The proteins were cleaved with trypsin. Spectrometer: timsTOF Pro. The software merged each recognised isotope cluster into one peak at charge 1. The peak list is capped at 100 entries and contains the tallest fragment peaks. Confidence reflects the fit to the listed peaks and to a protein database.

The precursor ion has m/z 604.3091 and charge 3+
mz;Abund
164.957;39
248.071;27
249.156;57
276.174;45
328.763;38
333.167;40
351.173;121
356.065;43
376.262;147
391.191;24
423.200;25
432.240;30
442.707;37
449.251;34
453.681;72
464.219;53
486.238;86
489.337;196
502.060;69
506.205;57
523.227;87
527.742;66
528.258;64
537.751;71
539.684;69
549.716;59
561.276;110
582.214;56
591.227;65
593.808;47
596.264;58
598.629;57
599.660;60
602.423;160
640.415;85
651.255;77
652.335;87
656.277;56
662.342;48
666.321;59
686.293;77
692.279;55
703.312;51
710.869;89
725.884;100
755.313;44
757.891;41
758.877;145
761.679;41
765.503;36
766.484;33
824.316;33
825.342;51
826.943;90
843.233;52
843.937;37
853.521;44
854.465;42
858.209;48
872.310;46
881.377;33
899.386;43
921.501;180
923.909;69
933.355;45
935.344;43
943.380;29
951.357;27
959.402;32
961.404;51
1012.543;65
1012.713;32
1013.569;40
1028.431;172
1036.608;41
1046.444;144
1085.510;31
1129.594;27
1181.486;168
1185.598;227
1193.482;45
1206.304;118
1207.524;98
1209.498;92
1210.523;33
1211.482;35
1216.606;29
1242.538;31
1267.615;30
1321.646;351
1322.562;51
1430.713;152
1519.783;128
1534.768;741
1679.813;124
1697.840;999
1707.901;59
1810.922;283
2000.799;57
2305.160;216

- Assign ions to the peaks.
  m/z 376.262: y(3)
m/z 489.337: y(4)
m/z 602.423: y(5)
m/z 1012.543: y(8)
m/z 1321.646: y(11)
m/z 710.869: y(12)²⁺
m/z 1534.768: y(13)
m/z 1697.840: y(14)
m/z 391.191: b(3)
m/z 959.402: b(8)
m/z 1046.444: b(9)
m/z 1209.498: b(10)
m/z 1322.562: b(11)
m/z 652.335: y(11)-H2O²⁺
m/z 758.877: y(13)-H2O²⁺
m/z 1679.813: y(14)-H2O
m/z 1028.431: b(9)-H2O
m/z 249.156: a(2)
m/z 598.629: p-NH3³⁺
m/z 1810.922: p
m/z 248.071: int. C[Carbamidomethyl]S

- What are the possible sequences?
  LYNVHGDC[Carbamidomethyl]SYILTKK
Conf.: 99%

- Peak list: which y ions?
  y3, y4, y5, y8, y11, y12, y13 and y14.

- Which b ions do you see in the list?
  b3, b8, b9, b10 and b11.